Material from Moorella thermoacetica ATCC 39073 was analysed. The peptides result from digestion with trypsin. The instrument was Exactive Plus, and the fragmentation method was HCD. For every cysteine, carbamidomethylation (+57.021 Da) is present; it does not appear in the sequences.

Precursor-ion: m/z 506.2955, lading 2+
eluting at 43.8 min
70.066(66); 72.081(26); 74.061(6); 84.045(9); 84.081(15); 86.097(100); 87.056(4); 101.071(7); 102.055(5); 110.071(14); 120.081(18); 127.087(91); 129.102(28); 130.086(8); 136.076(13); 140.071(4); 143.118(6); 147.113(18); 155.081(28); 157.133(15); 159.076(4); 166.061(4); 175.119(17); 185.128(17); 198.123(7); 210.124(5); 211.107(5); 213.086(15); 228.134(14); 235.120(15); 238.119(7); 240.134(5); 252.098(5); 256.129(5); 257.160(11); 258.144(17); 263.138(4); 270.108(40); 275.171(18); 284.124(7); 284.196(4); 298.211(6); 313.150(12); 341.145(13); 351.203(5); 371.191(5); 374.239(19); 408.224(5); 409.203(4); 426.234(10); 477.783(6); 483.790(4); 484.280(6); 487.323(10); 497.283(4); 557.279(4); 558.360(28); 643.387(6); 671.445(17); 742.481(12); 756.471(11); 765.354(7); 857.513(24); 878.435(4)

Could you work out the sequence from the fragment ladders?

Neutral precursor mass: 1010.576 Da, from m/z 506.2955 at charge 2+.

Start at 19.018 (water plus a proton) and follow the y series from the C-terminus:
y1 147.113: +128.095 = K
y2 275.171: +128.058 = Q
y3 374.239: +99.068 = V
y4 487.323: +113.084 = L/I
y5 558.360: +71.037 = A
y6 671.445: +113.085 = L/I
y7 742.481: +71.036 = A
y8 857.513: +115.032 = D
Gap from the last y ion to MH+: 154.07 = a gap that fits G + P (order open)

b ions, from the N-terminus, starting at a proton (1.007):
b2 155.081: +154.074 = a gap that fits G + P (order open)
b3 270.108: +115.027 = D
b4 341.145: +71.037 = A

Partial sequence: [154.074]DALALVQK. L = Leu or Ile.

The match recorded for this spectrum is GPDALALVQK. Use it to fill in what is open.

GP weighs 154.074, for the gap of 154.074.
The whole peptide comes to 1010.576 Da, against 1010.576 measured.

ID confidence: 99%
What each peak is:
imm P	70.07
imm V	72.08
imm Q-NH3	84.05
imm K-NH3	84.08
imm L/I	86.10
imm Q	101.07
a2	127.09
y1-H2O	129.10
y1-NH3	130.09
y1	147.11
b2	155.08
int AL-CO	157.13
int AL	185.13
int PD	213.09
int VQ	228.13
b3-H2O	252.10
y2-H2O	257.16
y2-NH3	258.14
b3	270.11
y2	275.17
int PDA	284.12
int ALV	284.20
int LAL	298.21
a4	313.15
b4	341.15
int DALA	371.19
y3	374.24
y9++	477.78
y4	487.32
y5	558.36
y6	671.45
y7	742.48
y8	857.51